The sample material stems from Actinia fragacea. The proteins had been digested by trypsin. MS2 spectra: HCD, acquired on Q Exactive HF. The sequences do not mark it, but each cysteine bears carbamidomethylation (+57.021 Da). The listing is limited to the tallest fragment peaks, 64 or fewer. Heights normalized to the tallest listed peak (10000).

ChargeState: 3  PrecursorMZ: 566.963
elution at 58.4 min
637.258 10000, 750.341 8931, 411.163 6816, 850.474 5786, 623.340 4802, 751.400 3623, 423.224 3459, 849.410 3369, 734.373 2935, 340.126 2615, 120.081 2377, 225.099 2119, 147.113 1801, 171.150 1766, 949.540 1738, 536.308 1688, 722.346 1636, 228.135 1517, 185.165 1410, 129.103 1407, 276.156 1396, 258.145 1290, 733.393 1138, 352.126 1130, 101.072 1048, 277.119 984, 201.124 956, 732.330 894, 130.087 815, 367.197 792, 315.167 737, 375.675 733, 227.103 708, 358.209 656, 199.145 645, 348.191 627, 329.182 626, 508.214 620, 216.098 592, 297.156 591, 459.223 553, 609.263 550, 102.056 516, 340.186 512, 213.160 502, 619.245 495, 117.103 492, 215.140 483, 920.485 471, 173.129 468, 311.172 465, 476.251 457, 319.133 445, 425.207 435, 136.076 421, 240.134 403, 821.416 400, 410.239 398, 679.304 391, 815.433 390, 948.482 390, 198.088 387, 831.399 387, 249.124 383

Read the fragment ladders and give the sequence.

The precursor, m/z 566.963 with charge state 3+, has neutral mass 1697.867 Da.

y ions read from the C-terminal end; the starting point is water plus a proton (19.018):
y1 147.113: +128.095 = K
y2 276.156: +129.043 = E
y3 423.224: +147.068 = F
y4 536.308: +113.084 = L/I
y5 623.340: +87.032 = S
y6 751.400: +128.060 = Q
y7 850.474: +99.074 = V
y8 949.540: +99.066 = V
How far from the last y ion to MH+? 749.33 = an open gap

The b ladder begins at 1.007 (a proton) and is read from the N-terminus:
b2 225.099: +224.092 = possibly H + S (order not shown)
b3 340.126: +115.027 = D
b4 411.163: +71.037 = A
b5 508.214: +97.051 = P
b6 637.258: +129.044 = E
b7 750.341: +113.083 = L/I
b8 849.410: +99.069 = V
b9 948.482: +99.072 = V

The steps fix {224.092}DAPELVVQSLFEK, where a mass stands for residues that they leave open. L is written for L/I.

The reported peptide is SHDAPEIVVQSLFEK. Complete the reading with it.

SH weighs 224.091, for the gap of 224.092.
Its calculated mass is 1697.862 Da, and the precursor gives 1697.867.

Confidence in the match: 0.99
Annotated peaks:
147.11  y1
276.16  y2
423.22  y3
536.31  y4
623.34  y5
751.40  y6
850.47  y7
949.54  y8
225.10  b2
340.13  b3
411.16  b4
508.21  b5
637.26  b6
319.13  b6 2+
750.34  b7
375.68  b7 2+
849.41  b8
425.21  b8 2+
948.48  b9
129.10  y1-H2O
130.09  y1-NH3
258.15  y2-H2O
733.39  y6-H2O
734.37  y6-NH3
367.20  y6-H2O 2+
619.25  b6-H2O
732.33  b7-H2O
831.40  b8-H2O
609.26  a6
722.35  a7
821.42  a8
920.49  a9
171.15  int VV-CO
173.13  int SL-CO
185.17  int IV-CO
198.09  int QS-H2O
199.15  int VV
201.12  int SL
213.16  int IV
216.10  int QS
227.10  int PE
228.14  int VQ
249.12  int FE-CO
277.12  int FE
297.16  int VQS-H2O
311.17  int QSL-H2O
315.17  int VQS
329.18  int QSL
340.19  int PEI
348.19  int SLF
476.25  int QSLF
101.07  imm(Q)
102.06  imm(E)
120.08  imm(F)